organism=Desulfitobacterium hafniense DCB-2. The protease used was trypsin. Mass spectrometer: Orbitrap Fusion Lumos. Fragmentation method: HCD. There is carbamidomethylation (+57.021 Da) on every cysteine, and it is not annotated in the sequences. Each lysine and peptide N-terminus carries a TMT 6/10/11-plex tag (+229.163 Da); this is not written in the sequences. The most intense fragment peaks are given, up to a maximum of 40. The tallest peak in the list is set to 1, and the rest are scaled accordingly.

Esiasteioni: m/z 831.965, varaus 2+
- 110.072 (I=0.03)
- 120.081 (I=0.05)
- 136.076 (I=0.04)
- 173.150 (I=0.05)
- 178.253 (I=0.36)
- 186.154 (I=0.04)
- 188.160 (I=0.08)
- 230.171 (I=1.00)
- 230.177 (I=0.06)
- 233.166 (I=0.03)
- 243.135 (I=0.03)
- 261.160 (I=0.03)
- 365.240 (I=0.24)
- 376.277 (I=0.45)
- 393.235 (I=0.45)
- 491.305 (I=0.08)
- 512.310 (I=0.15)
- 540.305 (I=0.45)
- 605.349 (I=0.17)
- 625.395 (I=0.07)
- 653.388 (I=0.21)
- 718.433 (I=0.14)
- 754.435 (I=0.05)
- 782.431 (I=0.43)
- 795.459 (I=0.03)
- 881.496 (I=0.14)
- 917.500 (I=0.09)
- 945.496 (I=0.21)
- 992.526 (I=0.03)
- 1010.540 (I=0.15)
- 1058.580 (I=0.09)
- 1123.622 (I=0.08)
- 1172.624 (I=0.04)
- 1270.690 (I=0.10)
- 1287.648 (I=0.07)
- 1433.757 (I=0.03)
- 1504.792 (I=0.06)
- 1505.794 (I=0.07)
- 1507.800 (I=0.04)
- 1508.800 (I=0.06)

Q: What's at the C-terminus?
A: Lysine, i.e. K.

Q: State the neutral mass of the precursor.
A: The m/z less the proton mass (1.00728), all multiplied by 2, is 1661.915 Da.

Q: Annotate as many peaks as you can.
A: 376.277 y1 +K | 491.305 y2 +D | 605.349 y3 +N | 718.433 y4 +L | 881.496 y5 +Y | 1010.540 y6 +E | 1123.622 y7 +I | 1270.690 y8 +F | 393.235 b1 +Y | 540.305 b2 +F | 653.388 b3 +I | 782.431 b4 +E | 945.496 b5 +Y | 1058.580 b6 +L | 1172.624 b7 +N | 1287.648 b8 +D | 992.526 y6-18 | 365.240 a1 | 512.310 a2 | 625.395 a3 | 754.435 a4 | 917.500 a5 | 233.166 int FI-28 | 243.135 int IE | 261.160 int FI | 120.081 Imm-F | 136.076 Imm-Y | 230.171 intact tag

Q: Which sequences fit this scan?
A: YFIEYLNDK
Estimated confidence: confident, 99%

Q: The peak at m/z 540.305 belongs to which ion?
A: At m/z 540.305 the ion is b2, which denotes the first 2 residues (YF), charge 1+.

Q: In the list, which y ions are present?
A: y1, y2, y3, y4, y5, y6, y7 and y8.

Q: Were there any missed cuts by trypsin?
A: Count: 0.